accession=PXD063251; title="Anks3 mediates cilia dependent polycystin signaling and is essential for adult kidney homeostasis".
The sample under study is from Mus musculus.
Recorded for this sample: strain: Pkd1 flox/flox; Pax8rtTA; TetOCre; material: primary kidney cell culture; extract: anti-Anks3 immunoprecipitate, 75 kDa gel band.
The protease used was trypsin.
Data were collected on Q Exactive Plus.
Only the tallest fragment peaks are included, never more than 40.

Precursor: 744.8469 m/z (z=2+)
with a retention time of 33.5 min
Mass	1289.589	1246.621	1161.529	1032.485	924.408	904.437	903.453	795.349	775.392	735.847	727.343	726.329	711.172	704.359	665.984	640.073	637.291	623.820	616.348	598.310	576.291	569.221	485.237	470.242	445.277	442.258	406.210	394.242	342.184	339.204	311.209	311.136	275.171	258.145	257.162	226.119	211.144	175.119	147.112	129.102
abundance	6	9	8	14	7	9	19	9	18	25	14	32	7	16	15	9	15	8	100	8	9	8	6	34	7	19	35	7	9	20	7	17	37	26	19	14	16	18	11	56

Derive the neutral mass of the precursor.
Subtract 1.00728 from the m/z and multiply the result by 2: 1487.679 Da.

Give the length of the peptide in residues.
The peptide is 13 residues long.

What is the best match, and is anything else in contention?
QAQEEQAQAMQAR
Estimated probability: 99%

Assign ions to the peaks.
175.119 = y1; 576.291 = y5; 704.359 = y6; 775.392 = y7; 903.453 = y8; 1032.485 = y9; 1161.529 = y10; 1289.589 = y11; 311.136 = b3-NH3; 569.221 = b5-NH3; 735.847 = prec-H2O(2+)

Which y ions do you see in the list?
y1, y5, y6, y7, y8, y9, y10 and y11.

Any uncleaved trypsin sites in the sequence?
Zero.

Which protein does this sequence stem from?
Laminin subunit beta-3 (Lamb3, Q61087), residues 1045 to 1057.